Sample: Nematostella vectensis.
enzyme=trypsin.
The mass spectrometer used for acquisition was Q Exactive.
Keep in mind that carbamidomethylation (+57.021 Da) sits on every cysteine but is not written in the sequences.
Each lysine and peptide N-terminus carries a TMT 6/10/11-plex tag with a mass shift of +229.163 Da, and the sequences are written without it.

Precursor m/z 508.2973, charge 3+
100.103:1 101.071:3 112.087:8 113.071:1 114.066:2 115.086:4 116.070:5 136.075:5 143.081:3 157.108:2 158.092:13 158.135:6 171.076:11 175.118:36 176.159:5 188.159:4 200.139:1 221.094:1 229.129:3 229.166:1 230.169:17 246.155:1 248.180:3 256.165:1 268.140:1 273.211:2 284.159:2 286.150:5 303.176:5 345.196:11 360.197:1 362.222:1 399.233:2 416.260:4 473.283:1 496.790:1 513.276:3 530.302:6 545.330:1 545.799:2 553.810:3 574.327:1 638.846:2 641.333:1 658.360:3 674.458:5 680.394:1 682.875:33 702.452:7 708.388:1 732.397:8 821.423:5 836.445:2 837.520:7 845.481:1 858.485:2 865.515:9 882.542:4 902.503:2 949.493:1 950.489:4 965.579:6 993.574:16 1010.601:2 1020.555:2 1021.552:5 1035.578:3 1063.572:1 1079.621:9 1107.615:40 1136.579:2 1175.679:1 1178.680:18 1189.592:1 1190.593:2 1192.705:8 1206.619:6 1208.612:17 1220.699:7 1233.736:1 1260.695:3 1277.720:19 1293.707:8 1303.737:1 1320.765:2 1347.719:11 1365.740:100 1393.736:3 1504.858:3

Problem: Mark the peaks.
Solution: 175.118 y1+ +R; 246.155 y2+ +A; 303.176 y3+ +G; 416.260 y4+ +I; 530.302 y5+ +N; 658.360 y6+ +Q; 821.423 y7+ +Y; 1178.680 y8+ +K; 345.196 b1+ +D; 702.452 b2+ +K; 865.515 b3+ +Y; 993.574 b4+ +Q; 1107.615 b5+ +N; 1220.699 b6+ +I; 1277.720 b7+ +G; 157.108 y1-H2O+; 158.092 y1-NH3+; 229.129 y2-NH3+; 286.150 y3-NH3+; 399.233 y4-NH3+; 513.276 y5-NH3+; 641.333 y6-NH3+; 545.799 b5-NH3++; 1260.695 b7-NH3+; 674.458 a2+; 837.520 a3+; 965.579 a4+; 1079.621 a5+; 1192.705 a6+; 101.071 immonium Q; 112.087 immonium R-NH3; 136.075 immonium Y; 230.169 intact tag

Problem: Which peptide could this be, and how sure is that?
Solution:
1. DKYQNIGAR - secure

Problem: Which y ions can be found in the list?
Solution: y1, y2, y3, y4, y5, y6, y7 and y8.